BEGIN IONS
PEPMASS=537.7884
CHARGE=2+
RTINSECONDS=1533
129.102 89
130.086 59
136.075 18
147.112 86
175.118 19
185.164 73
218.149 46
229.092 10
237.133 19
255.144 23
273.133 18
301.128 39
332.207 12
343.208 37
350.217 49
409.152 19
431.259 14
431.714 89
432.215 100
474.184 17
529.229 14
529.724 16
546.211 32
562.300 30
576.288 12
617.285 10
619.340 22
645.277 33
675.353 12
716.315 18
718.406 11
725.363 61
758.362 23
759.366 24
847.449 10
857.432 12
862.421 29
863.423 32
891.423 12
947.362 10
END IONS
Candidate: LVHYMNVAK
Confidence in the match: 0.99
Formula: C49H79N13O12S
Precursor error: -6.5 ppm
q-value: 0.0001
From protein: Nebulin (Neb, A0A571BF58)
Neutral mass: 1073.562 Da
Identified fragments: y1-H2O at 129.10, y1-NH3 at 130.09, imm Y at 136.08, y1 at 147.11, a2 at 185.16, y2 at 218.15, int VH at 237.13, int HY-CO at 273.13, int HY at 301.13, b3-H2O at 332.21, b3 at 350.22, int YMN at 409.15, y4 at 431.26, y7(2+) at 431.71, int HYMN at 546.21, y5 at 562.30, y6 at 725.36, b6 at 758.36, b7 at 857.43, y7 at 862.42, y7 isotope at 863.42

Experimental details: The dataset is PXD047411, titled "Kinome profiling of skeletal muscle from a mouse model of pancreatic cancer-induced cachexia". Organism of origin: Mus musculus. Recorded for this sample: strain: C57BL/6J; material: quadriceps muscle; extract: multiplexed kinase inhibitor bead enrichment. The peptides result from digestion with trypsin. Fragment spectra were generated by HCD and measured on Q Exactive HF.